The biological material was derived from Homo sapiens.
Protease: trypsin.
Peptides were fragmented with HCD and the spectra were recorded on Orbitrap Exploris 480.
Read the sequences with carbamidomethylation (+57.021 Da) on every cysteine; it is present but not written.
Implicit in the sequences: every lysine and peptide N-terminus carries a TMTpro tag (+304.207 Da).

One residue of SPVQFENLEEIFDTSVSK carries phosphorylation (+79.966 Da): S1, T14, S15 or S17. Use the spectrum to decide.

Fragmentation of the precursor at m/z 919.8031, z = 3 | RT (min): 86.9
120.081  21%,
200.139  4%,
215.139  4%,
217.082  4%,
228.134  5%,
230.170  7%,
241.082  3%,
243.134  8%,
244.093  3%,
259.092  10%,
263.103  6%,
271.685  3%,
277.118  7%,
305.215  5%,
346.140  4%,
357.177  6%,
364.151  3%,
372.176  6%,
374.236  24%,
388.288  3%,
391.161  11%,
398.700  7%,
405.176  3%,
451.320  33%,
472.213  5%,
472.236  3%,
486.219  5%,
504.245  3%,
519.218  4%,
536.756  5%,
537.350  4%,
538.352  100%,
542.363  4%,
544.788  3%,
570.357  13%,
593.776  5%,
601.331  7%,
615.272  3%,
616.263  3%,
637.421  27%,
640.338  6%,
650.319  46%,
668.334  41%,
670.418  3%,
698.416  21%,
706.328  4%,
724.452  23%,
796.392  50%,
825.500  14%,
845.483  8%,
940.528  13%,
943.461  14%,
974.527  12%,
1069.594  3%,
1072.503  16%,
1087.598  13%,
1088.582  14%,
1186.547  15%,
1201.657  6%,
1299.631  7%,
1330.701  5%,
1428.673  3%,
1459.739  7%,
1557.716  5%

The site is S1, and the peptide is written S[+79.9663]PVQFENLEEIFDTSVSK. Supporting ion data: b3 at 668.334, b4 at 796.392 and b6 at 1072.503. Fit: S1, not T14. Putting the modification on S1 matches b3 at 668.334, y4 at 724.452 and b4 at 796.392; putting it on S15 does not. Looking at y2 at 538.352, b3 at 668.334 and b4 at 796.392, the match is with S1, not with S17.

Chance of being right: 99%
Fragment assignments: 451.320 = y1, 538.352 = y2, 637.421 = y3, 724.452 = y4, 825.500 = y5, 940.528 = y6, 1087.598 = y7, 472.213 = b1, 668.334 = b3, 796.392 = b4, 943.461 = b5, 1072.503 = b6, 1186.547 = b7, 1299.631 = b8, 1428.673 = b9, 1557.716 = b10, 1069.594 = y7-H2O, 570.357 = b3-H3PO4, 650.319 = b3-H2O, 698.416 = b4-H3PO4, 845.483 = b5-H3PO4, 974.527 = b6-H3PO4, 1201.657 = b8-H3PO4, 1330.701 = b9-H3PO4, 1459.739 = b10-H3PO4, 640.338 = a3, 200.139 = internal VQ-CO, 215.139 = internal LE-CO, 217.082 = internal DT, 228.134 = internal VQ, 241.082 = internal EE-H2O, 243.134 = internal LE, 244.093 = internal EN, 259.092 = internal EE, 263.103 = internal FD, 277.118 = internal FE, 346.140 = internal FDT-H2O, 357.177 = internal ENL, 364.151 = internal FDT, 372.176 = internal LEE, 391.161 = internal FEN, 405.176 = internal QFE, 486.219 = internal ENLE, 504.245 = internal VQFE, 519.218 = internal QFEN, 120.081 = imm. F, 305.215 = tag ion